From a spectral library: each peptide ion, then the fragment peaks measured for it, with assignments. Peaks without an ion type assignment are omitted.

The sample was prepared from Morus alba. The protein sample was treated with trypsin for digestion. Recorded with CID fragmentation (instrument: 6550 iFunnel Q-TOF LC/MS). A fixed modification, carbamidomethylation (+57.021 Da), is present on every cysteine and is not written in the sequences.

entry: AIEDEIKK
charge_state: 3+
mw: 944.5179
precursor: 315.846
m_z: [84.080, 86.095, 129.101, 147.112, 157.132, 185.127, 194.651, 275.208, 310.166, 372.202, 381.204, 437.742, 517.331]
I: [10, 100, 34, 48, 74, 34, 17, 20, 8, 66, 67, 38, 28]
annotation: ["imm. K-NH3", "imm. L/I", "y1-H2O", "y1", "a2", "b2", "y3²⁺", "y2", "parent-NH3³⁺", "y6-H2O²⁺", "y6²⁺", "y7²⁺", "y4"]
ID confidence: near certain

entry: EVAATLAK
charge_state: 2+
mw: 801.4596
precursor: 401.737
m_z: [72.080, 84.080, 86.094, 102.054, 143.079, 147.111, 201.125, 211.106, 218.150, 229.117, 278.675, 282.142, 287.683, 331.231, 353.180, 392.729, 432.279, 454.233, 486.294, 503.315, 574.354, 638.348]
I: [20, 12, 9, 7, 12, 22, 26, 28, 35, 14, 9, 31, 41, 27, 16, 13, 79, 14, 5, 35, 100, 5]
annotation: ["imm. V", "imm. K-NH3", "imm. L/I", "a1", "AA internal", "y1", "a2", "b2-H2O", "y2", "b2", "y6-H2O²⁺", "b3-H2O", "y6²⁺", "y3", "b4-H2O", "parent-H2O²⁺", "y4", "b5-H2O", "y5-NH3", "y5", "y6", "b7-H2O"]
ID confidence: near certain

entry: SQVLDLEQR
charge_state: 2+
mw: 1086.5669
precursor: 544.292
m_z: [60.044, 86.094, 216.096, 315.166, 428.244, 432.217, 436.734, 535.775, 660.333, 773.409, 872.480]
I: [13, 13, 100, 34, 7, 8, 8, 6, 26, 22, 34]
annotation: ["a1", "imm. L/I", "b2", "b3", "b4", "y3", "y7²⁺", "parent-NH3²⁺", "y5", "y6", "y7"]
ID confidence: near certain